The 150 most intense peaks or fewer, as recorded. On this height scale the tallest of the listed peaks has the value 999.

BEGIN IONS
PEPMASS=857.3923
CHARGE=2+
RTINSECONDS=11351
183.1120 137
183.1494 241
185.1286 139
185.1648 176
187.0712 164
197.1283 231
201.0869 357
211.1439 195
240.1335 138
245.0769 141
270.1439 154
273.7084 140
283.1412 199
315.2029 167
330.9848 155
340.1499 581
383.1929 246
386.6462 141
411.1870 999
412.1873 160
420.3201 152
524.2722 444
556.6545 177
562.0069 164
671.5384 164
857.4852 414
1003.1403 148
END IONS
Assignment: [-17.0265]-QIDAIVAEIEGEEDEA - weak, 60%
Fragment assignments:
internal AI	185.1286
internal DA	187.0712
a_2	197.1283
y_2-H2O	201.0869
internal ED	245.0769
b_3	340.1499
a_4	383.1929
b_4	411.1870
b_4 13C	412.1873
b_5	524.2722

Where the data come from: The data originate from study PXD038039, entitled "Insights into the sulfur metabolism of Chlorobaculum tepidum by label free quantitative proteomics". The sample is from Chlorobaculum tepidum TLS. Experimental condition: material: whole cell lysate; time: 20 hours post incubation. Digestion enzyme: trypsin. Which fragmentation method? HCD.